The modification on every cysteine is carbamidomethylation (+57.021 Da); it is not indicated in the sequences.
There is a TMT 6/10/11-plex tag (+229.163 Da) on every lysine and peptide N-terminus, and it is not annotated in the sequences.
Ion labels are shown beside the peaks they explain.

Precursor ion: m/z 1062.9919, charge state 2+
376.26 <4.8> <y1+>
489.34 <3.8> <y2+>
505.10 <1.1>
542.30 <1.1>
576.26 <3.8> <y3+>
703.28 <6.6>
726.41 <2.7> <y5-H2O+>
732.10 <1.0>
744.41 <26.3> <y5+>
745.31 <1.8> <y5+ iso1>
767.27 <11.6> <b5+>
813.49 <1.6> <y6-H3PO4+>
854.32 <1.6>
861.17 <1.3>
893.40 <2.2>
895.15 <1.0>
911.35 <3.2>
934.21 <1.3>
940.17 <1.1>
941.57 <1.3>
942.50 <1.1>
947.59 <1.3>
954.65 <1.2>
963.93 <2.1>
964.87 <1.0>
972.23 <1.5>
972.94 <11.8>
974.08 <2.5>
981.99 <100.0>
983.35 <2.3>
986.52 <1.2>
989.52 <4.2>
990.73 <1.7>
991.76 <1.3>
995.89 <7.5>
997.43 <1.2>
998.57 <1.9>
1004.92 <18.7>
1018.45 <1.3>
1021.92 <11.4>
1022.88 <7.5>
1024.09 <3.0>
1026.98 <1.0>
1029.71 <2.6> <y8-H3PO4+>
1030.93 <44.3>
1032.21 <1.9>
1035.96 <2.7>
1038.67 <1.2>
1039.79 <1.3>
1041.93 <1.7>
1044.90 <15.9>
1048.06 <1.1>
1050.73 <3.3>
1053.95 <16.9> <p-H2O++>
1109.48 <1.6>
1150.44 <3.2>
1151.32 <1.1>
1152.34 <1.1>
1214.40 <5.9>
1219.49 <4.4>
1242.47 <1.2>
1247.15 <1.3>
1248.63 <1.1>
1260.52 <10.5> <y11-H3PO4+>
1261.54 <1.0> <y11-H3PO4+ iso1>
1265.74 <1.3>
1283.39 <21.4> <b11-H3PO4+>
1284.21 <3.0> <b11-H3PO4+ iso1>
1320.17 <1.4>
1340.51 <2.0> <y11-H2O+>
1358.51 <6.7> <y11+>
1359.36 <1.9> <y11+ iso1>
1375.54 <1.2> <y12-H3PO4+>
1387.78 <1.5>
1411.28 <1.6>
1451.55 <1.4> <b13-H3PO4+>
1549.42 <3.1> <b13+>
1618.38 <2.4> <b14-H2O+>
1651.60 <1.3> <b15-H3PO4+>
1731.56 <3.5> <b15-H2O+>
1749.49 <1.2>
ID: STSM(ox)DSGSSES(ph)PASLK
ID confidence: 0.90
Also possible: STSM(ox)DSGSS(ph)ESPASLK, 0.05
Modified residues: oxidation on M4 and phosphorylation on S11; Molecular formula: C77[13C]8H144N19[15N]2O37PS; Calculated monoisotopic mass: 2123.9699 Da; Cleavages seen: 5 of 15; Protein: Intersectin-1 (ITSN1, Q15811); Protein positions: 976-991

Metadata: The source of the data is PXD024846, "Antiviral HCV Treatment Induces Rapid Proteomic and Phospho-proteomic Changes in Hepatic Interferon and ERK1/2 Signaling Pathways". Derived from Homo sapiens. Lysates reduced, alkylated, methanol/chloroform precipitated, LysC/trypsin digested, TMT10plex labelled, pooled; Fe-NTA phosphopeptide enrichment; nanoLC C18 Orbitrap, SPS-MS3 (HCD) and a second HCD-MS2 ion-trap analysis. Sample conditions: material: liver biopsy; clinical group: chronic hepatitis C virus infection; treatment: before and after direct-acting antiviral therapy mixed in TMT plex. Instrument used: Orbitrap Fusion. Fragments were measured at unit resolution, so match them within 0.5 m/z.